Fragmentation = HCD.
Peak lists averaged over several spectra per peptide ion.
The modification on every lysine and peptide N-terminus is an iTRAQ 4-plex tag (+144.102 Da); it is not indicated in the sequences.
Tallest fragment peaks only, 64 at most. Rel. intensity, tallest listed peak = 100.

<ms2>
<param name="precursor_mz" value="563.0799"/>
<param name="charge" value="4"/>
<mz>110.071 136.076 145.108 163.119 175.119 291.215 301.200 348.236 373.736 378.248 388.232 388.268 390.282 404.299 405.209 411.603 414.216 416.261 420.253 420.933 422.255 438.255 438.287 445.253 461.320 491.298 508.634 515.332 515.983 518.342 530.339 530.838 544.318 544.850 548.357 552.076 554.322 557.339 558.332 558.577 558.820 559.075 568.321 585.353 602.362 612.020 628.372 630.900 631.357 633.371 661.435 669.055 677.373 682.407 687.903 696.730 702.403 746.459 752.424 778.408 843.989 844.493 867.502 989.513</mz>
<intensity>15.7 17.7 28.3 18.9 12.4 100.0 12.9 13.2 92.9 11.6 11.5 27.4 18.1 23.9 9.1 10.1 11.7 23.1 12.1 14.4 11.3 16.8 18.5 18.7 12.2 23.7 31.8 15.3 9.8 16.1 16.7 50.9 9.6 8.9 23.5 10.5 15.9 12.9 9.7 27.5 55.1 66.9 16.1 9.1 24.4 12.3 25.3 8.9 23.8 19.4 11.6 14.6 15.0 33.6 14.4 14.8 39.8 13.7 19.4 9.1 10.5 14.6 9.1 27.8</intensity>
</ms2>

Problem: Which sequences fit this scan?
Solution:
  TIKDELKPNTNFIQR (high, 99%)

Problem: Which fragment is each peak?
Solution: 373.736 (b4++); 559.075 (p-NH3++++ M+1); 558.820 (p-NH3++++); 145.108 (cleaved tag); 989.513 (y8); 558.577 (p-H2O++++); 631.357 (y9++); 491.298 (b9+++); 416.261 (y3); 752.424 (y11++); 438.255 (b5++); 515.332 (int ELK); 677.373 (y5); 844.493 (b11++ M+1); 420.933 (b7+++); 687.903 (y10++); 746.459 (b4); 175.119 (y1); 612.020 (b12+++); 843.989 (b11++); 585.353 (int KPNT); 778.408 (y6); 630.900 (b7++)

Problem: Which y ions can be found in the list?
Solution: y1, y3, y5, y6, y8, y9, y10 and y11.

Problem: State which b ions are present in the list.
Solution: b4, b5, b7, b9, b11 and b12.